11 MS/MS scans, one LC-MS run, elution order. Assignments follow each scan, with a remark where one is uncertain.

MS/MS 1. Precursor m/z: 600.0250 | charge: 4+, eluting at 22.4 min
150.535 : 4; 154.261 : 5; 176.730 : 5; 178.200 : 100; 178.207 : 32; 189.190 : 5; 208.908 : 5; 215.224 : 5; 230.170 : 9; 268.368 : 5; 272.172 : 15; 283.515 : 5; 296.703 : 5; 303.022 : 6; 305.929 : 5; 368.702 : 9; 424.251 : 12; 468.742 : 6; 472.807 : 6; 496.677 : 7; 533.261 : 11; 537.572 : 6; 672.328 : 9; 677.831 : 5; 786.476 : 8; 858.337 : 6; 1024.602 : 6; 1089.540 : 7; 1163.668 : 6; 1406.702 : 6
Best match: (+229.16)-GHPSAGAEEEGGSDGSAAEAEPR
Posterior probability: 90%
Other possibilities: n/a
Molecular formula: C93[13C]4H150N29[15N]O41; Calculated monoisotopic mass: 2396.0679 Da; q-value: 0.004
Peak identities:
- whole tag, 230.170
- y2, 272.172
- b6++, 368.702
- b2, 424.251
- b8++, 468.742
- b9++, 533.261
- y6, 672.328

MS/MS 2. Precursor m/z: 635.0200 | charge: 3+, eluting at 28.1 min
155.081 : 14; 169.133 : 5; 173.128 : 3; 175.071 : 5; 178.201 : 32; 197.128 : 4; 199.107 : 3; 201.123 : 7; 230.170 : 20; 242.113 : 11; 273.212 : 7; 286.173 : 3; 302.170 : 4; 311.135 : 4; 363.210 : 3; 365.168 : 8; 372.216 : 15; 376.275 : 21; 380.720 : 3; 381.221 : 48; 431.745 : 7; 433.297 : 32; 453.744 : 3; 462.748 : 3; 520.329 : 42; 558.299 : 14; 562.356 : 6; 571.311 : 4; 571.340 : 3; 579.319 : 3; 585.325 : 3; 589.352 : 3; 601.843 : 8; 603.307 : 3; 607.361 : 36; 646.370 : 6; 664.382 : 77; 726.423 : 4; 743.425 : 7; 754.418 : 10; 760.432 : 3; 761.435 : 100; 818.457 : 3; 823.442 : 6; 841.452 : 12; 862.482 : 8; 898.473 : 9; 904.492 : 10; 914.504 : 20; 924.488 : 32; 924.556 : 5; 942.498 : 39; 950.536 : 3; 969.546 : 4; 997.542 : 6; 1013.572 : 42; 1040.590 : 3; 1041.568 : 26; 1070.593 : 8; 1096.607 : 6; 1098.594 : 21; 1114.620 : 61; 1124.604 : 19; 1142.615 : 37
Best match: SSQVRPVSTVTPGSSGK(+229.16)
Posterior probability: 99%
Other possibilities: n/a
Molecular formula: C77[13C]4H140N23[15N]O28; Calculated monoisotopic mass: 1902.0373 Da; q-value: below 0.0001
Peak identities:
- internal-PG, 155.081
- internal-PV-CO, 169.133
- internal-TV-CO, 173.128
- b2, 175.071
- internal-PV, 197.128
- internal-TP, 199.107
- internal-TV, 201.123
- whole tag, 230.170
- internal-PGS, 242.113
- internal-TVT, 302.170
- y6-H2O++, 372.216
- y1, 376.275
- y6++, 381.221
- y7++, 431.745
- y2, 433.297
- b9-H2O++, 462.748
- y3, 520.329
- b5, 558.299
- internal-PVSTVT, 585.325
- y4-H2O, 589.352
- y4, 607.361
- y5-H2O, 646.370
- y5, 664.382
- a7, 726.423
- y6-H2O, 743.425
- b7, 754.418
- y6, 761.435
- b8-H2O, 823.442
- b8, 841.452
- y7, 862.482
- a9, 914.504
- b9-H2O, 924.488
- b9, 942.498
- a10, 1013.572
- b10, 1041.568
- a11, 1114.620
- b11-H2O, 1124.604
- b11, 1142.615

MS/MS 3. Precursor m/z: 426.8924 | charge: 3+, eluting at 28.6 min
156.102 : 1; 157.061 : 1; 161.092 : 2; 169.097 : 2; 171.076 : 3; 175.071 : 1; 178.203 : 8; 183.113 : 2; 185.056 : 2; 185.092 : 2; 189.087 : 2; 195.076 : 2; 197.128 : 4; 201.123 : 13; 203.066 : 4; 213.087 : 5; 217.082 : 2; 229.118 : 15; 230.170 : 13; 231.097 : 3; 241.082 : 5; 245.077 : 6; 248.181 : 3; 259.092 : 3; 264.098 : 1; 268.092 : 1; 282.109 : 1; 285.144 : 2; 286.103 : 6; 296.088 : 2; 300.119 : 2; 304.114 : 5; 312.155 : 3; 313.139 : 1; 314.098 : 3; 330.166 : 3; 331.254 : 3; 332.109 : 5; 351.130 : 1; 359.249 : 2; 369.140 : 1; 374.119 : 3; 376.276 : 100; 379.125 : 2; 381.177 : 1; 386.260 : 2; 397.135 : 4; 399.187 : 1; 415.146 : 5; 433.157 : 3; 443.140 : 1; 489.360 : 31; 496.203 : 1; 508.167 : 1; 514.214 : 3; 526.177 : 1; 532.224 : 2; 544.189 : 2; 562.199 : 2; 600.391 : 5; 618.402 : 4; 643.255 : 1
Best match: VETSDEEIK(+229.16)
Posterior probability: 99%
Other possibilities: n/a
Molecular formula: C51[13C]4H92N11[15N]O22; Calculated monoisotopic mass: 1277.6554 Da; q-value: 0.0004
Peak identities:
- internal-TS-CO, 161.092
- internal-TS-H2O, 171.076
- internal-SD-CO, 175.071
- internal-SD-H2O, 185.056
- internal-TS, 189.087
- a2, 201.123
- internal-SD, 203.066
- internal-ET-H2O, 213.087
- internal-DE-CO, 217.082
- b2, 229.118
- whole tag, 230.170
- internal-ET, 231.097
- internal-EE-H2O, 241.082
- internal-DE, 245.077
- internal-EE, 259.092
- internal-TSD-H2O, 286.103
- internal-TSD, 304.114
- b3-H2O, 312.155
- internal-SDE-H2O, 314.098
- b3, 330.166
- internal-SDE, 332.109
- y1-NH3, 359.249
- internal-DEE, 374.119
- y1, 376.276
- b4-H2O, 399.187
- internal-ETSD, 433.157
- y2, 489.360
- b5-H2O, 514.214
- b5, 532.224
- y3-H2O, 600.391
- y3, 618.402
- b6-H2O, 643.255

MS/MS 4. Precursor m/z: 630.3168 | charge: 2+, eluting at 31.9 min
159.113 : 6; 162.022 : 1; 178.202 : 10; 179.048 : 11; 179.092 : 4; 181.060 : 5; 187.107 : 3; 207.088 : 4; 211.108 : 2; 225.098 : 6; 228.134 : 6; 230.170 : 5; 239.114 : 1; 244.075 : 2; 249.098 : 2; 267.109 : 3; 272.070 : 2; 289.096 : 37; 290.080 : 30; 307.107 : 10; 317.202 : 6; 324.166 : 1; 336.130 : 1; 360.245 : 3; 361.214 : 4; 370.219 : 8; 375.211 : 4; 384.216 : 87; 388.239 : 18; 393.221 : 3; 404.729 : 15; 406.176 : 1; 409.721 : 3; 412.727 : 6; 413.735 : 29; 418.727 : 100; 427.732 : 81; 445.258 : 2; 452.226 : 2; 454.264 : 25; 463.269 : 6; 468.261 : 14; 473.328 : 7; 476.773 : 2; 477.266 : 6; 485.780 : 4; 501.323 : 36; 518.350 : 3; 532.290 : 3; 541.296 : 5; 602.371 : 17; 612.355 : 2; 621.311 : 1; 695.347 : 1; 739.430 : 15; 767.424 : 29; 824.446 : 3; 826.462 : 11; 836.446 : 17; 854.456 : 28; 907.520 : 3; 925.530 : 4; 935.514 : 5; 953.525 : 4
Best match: (+229.16)-SALEHSVQC(+57.02)
Posterior probability: 99%
Other possibilities: n/a
Molecular formula: C49[13C]4H87N14[15N]O18S; Calculated monoisotopic mass: 1258.6179 Da; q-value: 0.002; Termini: one end was not made by the enzyme
Peak identities:
- internal-SV-CO, 159.113
- y1, 179.048
- internal-SV, 187.107
- internal-HS-H2O, 207.088
- internal-HS, 225.098
- internal-VQ, 228.134
- whole tag, 230.170
- internal-EH-CO, 239.114
- internal-EH-H2O, 249.098
- internal-EH, 267.109
- y2-H2O, 289.096
- y2-NH3, 290.080
- y2, 307.107
- b1, 317.202
- internal-HSV, 324.166
- a2, 360.245
- b5-H2O++, 375.211
- b5++, 384.216
- b2, 388.239
- y3, 406.176
- b6-H2O++, 418.727
- b6++, 427.732
- internal-HSVQ, 452.226
- b7-H2O++, 468.261
- a3, 473.328
- b7++, 477.266
- b3, 501.323
- b8-H2O++, 532.290
- b8++, 541.296
- b4-H2O, 612.355
- parent-H2O++, 621.311
- a5, 739.430
- b5, 767.424
- a6, 826.462
- b6-H2O, 836.446
- b6, 854.456
- a7, 925.530
- b7-H2O, 935.514
- b7, 953.525

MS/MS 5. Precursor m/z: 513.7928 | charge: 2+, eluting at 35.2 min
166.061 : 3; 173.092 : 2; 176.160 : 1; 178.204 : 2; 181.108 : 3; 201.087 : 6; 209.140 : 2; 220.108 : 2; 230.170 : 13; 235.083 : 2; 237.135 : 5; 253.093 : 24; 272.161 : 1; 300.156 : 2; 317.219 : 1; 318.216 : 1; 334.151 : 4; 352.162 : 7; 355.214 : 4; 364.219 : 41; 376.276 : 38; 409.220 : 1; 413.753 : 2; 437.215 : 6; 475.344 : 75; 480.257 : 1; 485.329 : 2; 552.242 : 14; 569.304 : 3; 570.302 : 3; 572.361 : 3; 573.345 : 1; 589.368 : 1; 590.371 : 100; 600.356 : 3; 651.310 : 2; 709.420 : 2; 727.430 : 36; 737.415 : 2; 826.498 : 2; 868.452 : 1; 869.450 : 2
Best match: EAVHDVK(+229.16)
Posterior probability: 75%
Other possibilities: n/a
Peak identities:
- a2, 173.092
- b2, 201.087
- internal-VH-CO, 209.140
- whole tag, 230.170
- internal-VH, 237.135
- internal-HD, 253.093
- a3, 272.161
- b3, 300.156
- internal-VHD, 352.162
- y4-H2O++, 355.214
- y4++, 364.219
- y1, 376.276
- a4, 409.220
- y5++, 413.753
- b4, 437.215
- y2, 475.344
- b5, 552.242
- y3-H2O, 572.361
- y3-NH3, 573.345
- y3, 590.371
- b6, 651.310
- y4-H2O, 709.420
- y4, 727.430
- y5, 826.498

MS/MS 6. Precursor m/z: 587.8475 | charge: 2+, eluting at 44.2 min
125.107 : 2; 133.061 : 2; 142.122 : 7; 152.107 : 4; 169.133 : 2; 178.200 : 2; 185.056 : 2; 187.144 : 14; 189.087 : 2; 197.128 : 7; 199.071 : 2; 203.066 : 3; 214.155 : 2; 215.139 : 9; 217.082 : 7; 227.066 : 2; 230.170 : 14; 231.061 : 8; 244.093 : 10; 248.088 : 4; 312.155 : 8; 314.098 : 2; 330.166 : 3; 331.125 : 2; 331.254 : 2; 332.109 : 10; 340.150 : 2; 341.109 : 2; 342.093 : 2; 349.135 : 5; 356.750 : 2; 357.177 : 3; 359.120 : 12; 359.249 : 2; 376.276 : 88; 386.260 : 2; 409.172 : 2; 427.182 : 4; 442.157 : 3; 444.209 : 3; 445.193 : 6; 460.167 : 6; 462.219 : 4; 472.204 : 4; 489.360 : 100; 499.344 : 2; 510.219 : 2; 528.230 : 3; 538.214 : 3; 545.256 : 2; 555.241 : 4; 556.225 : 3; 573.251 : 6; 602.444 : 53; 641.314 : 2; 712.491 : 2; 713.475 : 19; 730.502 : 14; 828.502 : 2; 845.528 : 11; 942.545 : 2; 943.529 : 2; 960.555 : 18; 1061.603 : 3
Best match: LTDDQLIK(+229.16)
Posterior probability: 99%
Other possibilities: n/a
Molecular formula: C49[13C]4H92N11[15N]O17; Calculated monoisotopic mass: 1173.6808 Da; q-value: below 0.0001
Peak identities:
- a2, 187.144
- internal-TD-CO, 189.087
- b2-H2O, 197.128
- internal-TD-H2O, 199.071
- internal-DD-CO, 203.066
- b2, 215.139
- internal-TD, 217.082
- whole tag, 230.170
- internal-DD, 231.061
- internal-DQ, 244.093
- b3-H2O, 312.155
- internal-TDD-H2O, 314.098
- b3, 330.166
- internal-TDD, 332.109
- internal-DQL, 357.177
- internal-DDQ, 359.120
- y1-NH3, 359.249
- y1, 376.276
- b4-H2O, 427.182
- b4, 445.193
- internal-TDDQ, 460.167
- internal-DDQL, 472.204
- y2, 489.360
- a5, 545.256
- b5-H2O, 555.241
- b5-NH3, 556.225
- b5, 573.251
- y3, 602.444
- y4-H2O, 712.491
- y4-NH3, 713.475
- y4, 730.502
- y5-NH3, 828.502
- y5, 845.528
- y6-H2O, 942.545
- y6-NH3, 943.529
- y6, 960.555
- y7, 1061.603

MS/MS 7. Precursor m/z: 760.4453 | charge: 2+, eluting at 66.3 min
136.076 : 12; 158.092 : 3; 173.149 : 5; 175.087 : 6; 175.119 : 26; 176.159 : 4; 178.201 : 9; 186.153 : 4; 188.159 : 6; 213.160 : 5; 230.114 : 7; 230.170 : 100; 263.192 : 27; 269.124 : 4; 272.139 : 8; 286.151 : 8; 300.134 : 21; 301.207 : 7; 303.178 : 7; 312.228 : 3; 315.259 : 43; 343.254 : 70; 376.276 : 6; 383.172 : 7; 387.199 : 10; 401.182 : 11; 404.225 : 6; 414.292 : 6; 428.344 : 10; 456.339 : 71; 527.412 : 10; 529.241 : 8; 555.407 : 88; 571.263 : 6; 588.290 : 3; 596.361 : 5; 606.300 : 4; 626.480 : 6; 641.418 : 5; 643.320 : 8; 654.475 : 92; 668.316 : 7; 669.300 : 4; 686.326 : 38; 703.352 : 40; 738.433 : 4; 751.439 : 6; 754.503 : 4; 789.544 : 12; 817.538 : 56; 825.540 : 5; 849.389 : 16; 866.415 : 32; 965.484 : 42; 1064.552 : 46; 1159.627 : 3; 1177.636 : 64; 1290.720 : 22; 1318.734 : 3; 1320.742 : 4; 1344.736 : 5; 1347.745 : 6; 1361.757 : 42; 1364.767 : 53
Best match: (+229.16)-LLVVYPW(+15.99)TQR
Posterior probability: 75%
Other possibilities: n/a
Peak identities:
- Imm-Y, 136.076
- y1-NH3, 158.092
- y1, 175.119
- internal-LV, 213.160
- internal-TQ, 230.114
- whole tag, 230.170
- internal-PW(+15.99)-CO, 272.139
- y2-NH3, 286.151
- internal-PW(+15.99), 300.134
- y2, 303.178
- internal-LVV, 312.228
- a1, 315.259
- b1, 343.254
- internal-PW(+15.99)T-H2O, 383.172
- y3-NH3, 387.199
- internal-PW(+15.99)T, 401.182
- y3, 404.225
- a2, 428.344
- b2, 456.339
- a3, 527.412
- internal-PW(+15.99)TQ, 529.241
- b3, 555.407
- y4-H2O, 588.290
- y4, 606.300
- a4, 626.480
- b4, 654.475
- y5-NH3, 686.326
- y5, 703.352
- parent-H2O++, 751.439
- a5, 789.544
- b5, 817.538
- y6-NH3, 849.389
- y6, 866.415
- y7, 965.484
- y8, 1064.552
- y9-H2O, 1159.627
- y9, 1177.636

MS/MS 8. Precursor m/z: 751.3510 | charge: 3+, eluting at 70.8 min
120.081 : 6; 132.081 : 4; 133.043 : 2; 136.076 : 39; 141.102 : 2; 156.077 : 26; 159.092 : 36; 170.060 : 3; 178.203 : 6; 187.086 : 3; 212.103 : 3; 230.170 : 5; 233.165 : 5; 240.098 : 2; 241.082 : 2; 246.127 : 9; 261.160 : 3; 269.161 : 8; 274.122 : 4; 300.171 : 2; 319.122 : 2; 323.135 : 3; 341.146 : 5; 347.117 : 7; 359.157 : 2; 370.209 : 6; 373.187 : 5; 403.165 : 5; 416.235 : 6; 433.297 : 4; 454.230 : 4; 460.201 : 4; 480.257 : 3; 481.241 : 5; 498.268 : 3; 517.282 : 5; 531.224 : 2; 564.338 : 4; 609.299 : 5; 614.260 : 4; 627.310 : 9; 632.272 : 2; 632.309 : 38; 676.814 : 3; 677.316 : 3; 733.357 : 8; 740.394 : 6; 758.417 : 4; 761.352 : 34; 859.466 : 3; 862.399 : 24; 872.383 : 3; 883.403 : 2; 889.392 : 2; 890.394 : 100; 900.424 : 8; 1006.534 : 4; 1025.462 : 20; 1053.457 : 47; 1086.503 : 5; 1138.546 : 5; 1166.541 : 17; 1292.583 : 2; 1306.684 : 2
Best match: (+229.16)-GETDEEYLWC(+57.02)IEQTLH
Posterior probability: 99%
Other possibilities: n/a
Molecular formula: C96[13C]4H147N22[15N]O34S; Calculated monoisotopic mass: 2251.0306 Da; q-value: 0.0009; Termini: one end was not made by the enzyme
Peak identities:
- Imm-C(cam), 133.043
- Imm-Y, 136.076
- y1, 156.077
- Imm-W, 159.092
- whole tag, 230.170
- internal-C(+57.02)I-CO, 246.127
- y2, 269.161
- internal-C(+57.02)I, 274.122
- internal-LW, 300.171
- internal-WC(+57.02)-CO, 319.122
- internal-EQT-H2O, 341.146
- internal-WC(+57.02), 347.117
- internal-EQT, 359.157
- y3, 370.209
- internal-C(+57.02)IE, 403.165
- b2, 416.235
- internal-LWC(+57.02), 460.201
- y4-H2O, 480.257
- y4-NH3, 481.241
- y4, 498.268
- b3, 517.282
- internal-C(+57.02)IEQ, 531.224
- y5-H2O, 609.299
- y5, 627.310
- b4, 632.309
- a5, 733.357
- y6, 740.394
- b5, 761.352
- a6, 862.399
- b6-H2O, 872.383
- y7-NH3, 883.403
- b6, 890.394
- y7, 900.424
- a7, 1025.462
- b7, 1053.457
- y8, 1086.503
- a8, 1138.546
- b8, 1166.541

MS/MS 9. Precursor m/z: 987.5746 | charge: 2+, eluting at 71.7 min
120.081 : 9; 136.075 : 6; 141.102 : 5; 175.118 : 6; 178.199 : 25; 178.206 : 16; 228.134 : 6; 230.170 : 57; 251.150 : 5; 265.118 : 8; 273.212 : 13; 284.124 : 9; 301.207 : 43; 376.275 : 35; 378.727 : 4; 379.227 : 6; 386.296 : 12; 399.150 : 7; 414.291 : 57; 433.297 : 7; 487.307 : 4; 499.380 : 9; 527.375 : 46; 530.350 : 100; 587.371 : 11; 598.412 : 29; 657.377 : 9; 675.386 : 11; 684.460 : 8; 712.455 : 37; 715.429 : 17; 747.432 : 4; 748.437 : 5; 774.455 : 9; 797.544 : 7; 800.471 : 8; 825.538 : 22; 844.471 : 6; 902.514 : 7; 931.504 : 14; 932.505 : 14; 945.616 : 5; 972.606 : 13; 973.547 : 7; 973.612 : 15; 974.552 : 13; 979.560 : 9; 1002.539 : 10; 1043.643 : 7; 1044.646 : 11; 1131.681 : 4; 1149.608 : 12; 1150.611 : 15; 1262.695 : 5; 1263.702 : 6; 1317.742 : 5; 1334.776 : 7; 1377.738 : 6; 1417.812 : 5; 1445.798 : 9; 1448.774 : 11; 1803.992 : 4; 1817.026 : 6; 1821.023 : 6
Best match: (+229.16)-ALLANLFASEGQPGK(+229.16)
Posterior probability: 99%
Other possibilities: n/a
Molecular formula: C84[13C]8H150N20[15N]2O25; Calculated monoisotopic mass: 1973.1352 Da; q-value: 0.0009; Termini: one end was not made by the enzyme
Peak identities:
- Imm-F, 120.081
- internal-NL, 228.134
- whole tag, 230.170
- a1, 273.212
- b1, 301.207
- y1, 376.275
- a2, 386.296
- b2, 414.291
- y2, 433.297
- a3, 499.380
- b3, 527.375
- y3, 530.350
- b4, 598.412
- a5, 684.460
- b5, 712.455
- y5, 715.429
- a6, 797.544
- b6, 825.538
- y6, 844.471
- y7, 931.504
- y7 isotope, 932.505
- b7, 972.606
- b7 isotope, 973.612
- y8, 1002.539
- b8, 1043.643
- y9, 1149.608
- y9 isotope, 1150.611
- y10, 1262.695
- y10 isotope, 1263.702

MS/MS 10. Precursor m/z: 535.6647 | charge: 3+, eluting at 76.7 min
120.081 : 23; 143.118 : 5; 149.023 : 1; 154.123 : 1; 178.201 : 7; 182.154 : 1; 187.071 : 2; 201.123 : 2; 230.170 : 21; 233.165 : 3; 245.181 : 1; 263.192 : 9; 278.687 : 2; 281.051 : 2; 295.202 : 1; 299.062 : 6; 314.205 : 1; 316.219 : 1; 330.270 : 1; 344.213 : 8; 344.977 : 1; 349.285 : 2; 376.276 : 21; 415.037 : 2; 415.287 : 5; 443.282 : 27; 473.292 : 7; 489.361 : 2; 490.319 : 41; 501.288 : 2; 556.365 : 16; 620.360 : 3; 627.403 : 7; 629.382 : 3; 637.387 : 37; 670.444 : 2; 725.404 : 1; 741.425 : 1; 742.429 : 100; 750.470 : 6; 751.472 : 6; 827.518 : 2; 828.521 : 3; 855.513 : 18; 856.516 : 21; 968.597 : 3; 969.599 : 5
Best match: (+229.16)-NVIADILFNK(+229.16)
Posterior probability: 99%
Other possibilities: n/a
Molecular formula: C69[13C]8H127N15[15N]2O19; Calculated monoisotopic mass: 1603.9703 Da; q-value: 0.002; Termini: one end was not made by the enzyme
Peak identities:
- Imm-F, 120.081
- internal-AD, 187.071
- whole tag, 230.170
- a1, 316.219
- b1, 344.213
- y1, 376.276
- a2, 415.287
- b2, 443.282
- y2-NH3, 473.292
- y2, 490.319
- b3, 556.365
- y3-NH3, 620.360
- b4, 627.403
- y3, 637.387
- b5-NH3, 725.404
- b5, 742.429
- y4, 750.470
- a6, 827.518
- b6, 855.513
- b7, 968.597

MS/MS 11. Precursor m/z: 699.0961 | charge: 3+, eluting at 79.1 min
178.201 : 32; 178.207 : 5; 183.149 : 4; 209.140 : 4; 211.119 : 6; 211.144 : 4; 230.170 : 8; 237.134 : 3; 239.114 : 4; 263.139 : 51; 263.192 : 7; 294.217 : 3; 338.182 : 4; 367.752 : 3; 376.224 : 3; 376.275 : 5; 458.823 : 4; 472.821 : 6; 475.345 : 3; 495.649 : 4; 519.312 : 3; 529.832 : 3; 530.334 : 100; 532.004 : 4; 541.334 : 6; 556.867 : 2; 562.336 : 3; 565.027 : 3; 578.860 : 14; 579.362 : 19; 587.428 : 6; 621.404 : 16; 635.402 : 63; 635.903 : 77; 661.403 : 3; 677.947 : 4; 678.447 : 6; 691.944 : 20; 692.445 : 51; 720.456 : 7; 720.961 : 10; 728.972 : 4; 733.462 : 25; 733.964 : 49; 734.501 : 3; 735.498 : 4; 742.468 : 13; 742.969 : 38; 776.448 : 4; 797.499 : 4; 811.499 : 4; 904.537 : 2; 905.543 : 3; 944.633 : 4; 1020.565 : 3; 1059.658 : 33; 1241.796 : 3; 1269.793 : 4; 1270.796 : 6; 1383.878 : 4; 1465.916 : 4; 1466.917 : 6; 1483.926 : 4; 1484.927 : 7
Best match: (+229.16)-K(+229.16)FPLDPLITHVLPF
Posterior probability: 99%
Other possibilities: n/a
Molecular formula: C98[13C]8H165N19[15N]2O22; Calculated monoisotopic mass: 2094.2647 Da; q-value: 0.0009; Termini: one end was not made by the enzyme
Peak identities:
- internal-PL-CO, 183.149
- internal-HV-CO, 209.140
- internal-TH-CO, 211.119
- internal-PL, 211.144
- whole tag, 230.170
- internal-HV, 237.134
- internal-TH, 239.114
- y2, 263.139
- b1++, 294.217
- internal-THV, 338.182
- b2++, 367.752
- y3, 376.224
- b4++, 472.821
- b5++, 530.334
- internal-PLITH, 562.336
- b6++, 578.860
- b6++ isotope, 579.362
- b1, 587.428
- b7++, 635.402
- b7++ isotope, 635.903
- internal-PLITHV, 661.403
- b8++, 691.944
- b9-H2O++, 733.462
- b2, 734.501
- b9++, 742.468
- b4, 944.633
- b5, 1059.658
- a7, 1241.796
- b7, 1269.793
- b7 isotope, 1270.796
- b9-H2O, 1465.916
- b9-H2O isotope, 1466.917
- b9, 1483.926

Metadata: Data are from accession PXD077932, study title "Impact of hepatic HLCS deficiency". The sample under study is from Mus musculus. The sample: run type: fraction series; material: liver; genotype: Hlcs floxed; time: 24 h fasted; tmt mix: eGFP-injected control and iCre-injected Hlcs liver knockout; fraction: 24. Digested with trypsin. Precursors were fragmented using HCD; instrument: Orbitrap Fusion Lumos.